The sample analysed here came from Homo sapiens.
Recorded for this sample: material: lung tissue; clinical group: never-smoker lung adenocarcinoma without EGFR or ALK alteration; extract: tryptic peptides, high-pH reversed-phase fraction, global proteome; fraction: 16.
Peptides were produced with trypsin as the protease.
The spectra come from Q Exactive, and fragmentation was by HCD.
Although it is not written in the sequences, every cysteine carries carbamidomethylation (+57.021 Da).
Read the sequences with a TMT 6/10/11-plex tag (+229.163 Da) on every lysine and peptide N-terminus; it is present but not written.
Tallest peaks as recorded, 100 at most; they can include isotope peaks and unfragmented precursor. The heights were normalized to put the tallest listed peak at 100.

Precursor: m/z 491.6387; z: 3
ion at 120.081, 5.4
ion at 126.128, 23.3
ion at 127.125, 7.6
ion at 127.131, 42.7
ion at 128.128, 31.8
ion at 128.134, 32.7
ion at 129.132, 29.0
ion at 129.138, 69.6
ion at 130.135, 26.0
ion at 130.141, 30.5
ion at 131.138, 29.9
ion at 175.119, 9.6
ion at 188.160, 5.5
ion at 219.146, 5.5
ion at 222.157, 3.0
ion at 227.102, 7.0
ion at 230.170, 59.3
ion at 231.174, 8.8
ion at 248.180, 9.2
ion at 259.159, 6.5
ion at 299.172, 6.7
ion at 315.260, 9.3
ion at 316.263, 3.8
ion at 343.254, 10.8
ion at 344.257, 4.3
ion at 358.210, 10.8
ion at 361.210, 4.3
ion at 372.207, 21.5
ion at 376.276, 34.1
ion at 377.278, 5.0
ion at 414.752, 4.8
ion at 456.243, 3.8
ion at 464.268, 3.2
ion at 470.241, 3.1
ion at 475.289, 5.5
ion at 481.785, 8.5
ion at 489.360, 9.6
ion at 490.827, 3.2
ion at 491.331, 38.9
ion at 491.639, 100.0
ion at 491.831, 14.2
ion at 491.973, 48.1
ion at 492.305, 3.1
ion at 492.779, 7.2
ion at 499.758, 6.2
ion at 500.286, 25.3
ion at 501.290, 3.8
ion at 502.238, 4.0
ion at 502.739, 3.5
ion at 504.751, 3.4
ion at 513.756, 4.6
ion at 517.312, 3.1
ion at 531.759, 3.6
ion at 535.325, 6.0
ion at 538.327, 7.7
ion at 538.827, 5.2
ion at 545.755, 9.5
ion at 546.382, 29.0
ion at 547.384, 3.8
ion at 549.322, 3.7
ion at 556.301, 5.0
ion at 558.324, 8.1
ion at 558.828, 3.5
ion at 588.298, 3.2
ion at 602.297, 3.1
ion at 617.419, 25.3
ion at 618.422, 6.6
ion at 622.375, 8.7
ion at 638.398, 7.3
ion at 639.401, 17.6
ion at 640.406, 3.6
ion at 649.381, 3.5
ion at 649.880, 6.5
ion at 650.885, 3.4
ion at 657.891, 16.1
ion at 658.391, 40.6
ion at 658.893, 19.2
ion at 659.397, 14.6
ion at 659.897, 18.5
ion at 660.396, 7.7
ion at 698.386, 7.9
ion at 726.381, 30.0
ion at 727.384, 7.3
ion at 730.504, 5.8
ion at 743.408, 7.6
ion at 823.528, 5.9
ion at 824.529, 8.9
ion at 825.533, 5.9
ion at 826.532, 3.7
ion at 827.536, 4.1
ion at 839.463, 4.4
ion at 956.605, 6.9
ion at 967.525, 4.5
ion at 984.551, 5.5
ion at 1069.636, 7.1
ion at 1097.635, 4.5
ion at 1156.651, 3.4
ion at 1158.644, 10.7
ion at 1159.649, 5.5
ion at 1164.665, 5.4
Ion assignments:
  376.276 y1
  489.360 y2
  546.382 y3
  617.419 y4
  730.504 y5
  956.605 y7
  361.210 b1
  517.312 b2
  259.159 b2++
  743.408 b4
  372.207 b4++
  464.268 b6++
  984.551 b7
  1097.635 b8
  549.322 b8++
  500.286 b2-NH3
  299.172 b3-NH3++
  726.381 b4-NH3
  839.463 b5-NH3
  967.525 b7-NH3
  1069.636 a8
  491.639 precursor+++
  230.170 tag ion
  126.128 reporter ion
  127.125 reporter ion
  127.131 reporter ion
  128.128 reporter ion
  128.134 reporter ion
  129.132 reporter ion
  129.138 reporter ion
  130.135 reporter ion
  130.141 reporter ion
  131.138 reporter ion
  231.174 tag ion isotope
  377.278 y1 isotope
  491.973 precursor+++ isotope
  492.305 precursor+++ 2nd isotope
  501.290 b2-NH3 isotope
  547.384 y3 isotope
  618.422 y4 isotope
  727.384 b4-NH3 isotope
Proposed peptides:
- MRPEIAGLK, probability 0.99
Mass error: -0.5 ppm; Backbone bonds with an ion: 7 of 8; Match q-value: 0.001; Protein's organism: Homo sapiens; Measured neutral mass: 1471.894 Da; Order not shown by the fragments: P3-E4